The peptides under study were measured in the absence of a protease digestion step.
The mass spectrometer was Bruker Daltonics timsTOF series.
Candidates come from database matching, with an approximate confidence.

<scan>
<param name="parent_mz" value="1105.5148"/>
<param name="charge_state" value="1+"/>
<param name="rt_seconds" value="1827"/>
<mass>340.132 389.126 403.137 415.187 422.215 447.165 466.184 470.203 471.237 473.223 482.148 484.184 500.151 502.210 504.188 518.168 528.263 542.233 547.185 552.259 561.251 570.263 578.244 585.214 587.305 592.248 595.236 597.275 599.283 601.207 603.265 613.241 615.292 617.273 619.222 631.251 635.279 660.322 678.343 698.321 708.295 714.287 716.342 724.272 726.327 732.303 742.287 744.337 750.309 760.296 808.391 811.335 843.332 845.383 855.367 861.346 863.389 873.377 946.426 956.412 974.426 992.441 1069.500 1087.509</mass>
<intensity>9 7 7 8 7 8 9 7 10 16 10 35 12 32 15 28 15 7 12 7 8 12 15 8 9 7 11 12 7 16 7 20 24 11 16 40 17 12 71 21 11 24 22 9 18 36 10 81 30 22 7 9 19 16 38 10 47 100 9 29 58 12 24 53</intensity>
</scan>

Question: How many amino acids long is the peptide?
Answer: 10 residues in total.

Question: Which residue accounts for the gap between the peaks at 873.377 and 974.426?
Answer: The peaks are 101.049 apart, matching threonine (T) with residue mass 101.048.

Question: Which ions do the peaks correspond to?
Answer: 635.28 = y6, 750.31 = y7, 863.39 = y8, 992.44 = y9, 471.24 = b4, 528.26 = b5, 615.29 = b6, 744.34 = b7, 873.38 = b8, 974.43 = b9, 473.22 = y4-18, 617.27 = y6-18, 732.30 = y7-18, 845.38 = y8-18, 597.28 = b6-18, 726.33 = b7-18, 855.37 = b8-18, 956.41 = b9-18, 587.31 = a6, 716.34 = a7, 946.43 = a9, 1087.51 = precursor-18, 389.13 = internal DGSE, 403.14 = internal GSEE, 447.17 = internal SEET

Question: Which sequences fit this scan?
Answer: LEIDGSEETL
Match confidence: 99%

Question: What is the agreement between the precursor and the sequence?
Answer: Expected m/z 1105.5259; deviation -10.1 ppm.

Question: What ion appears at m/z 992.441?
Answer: m/z 992.441 represents y9, namely the last 9 residues (EIDGSEETL), charge 1+.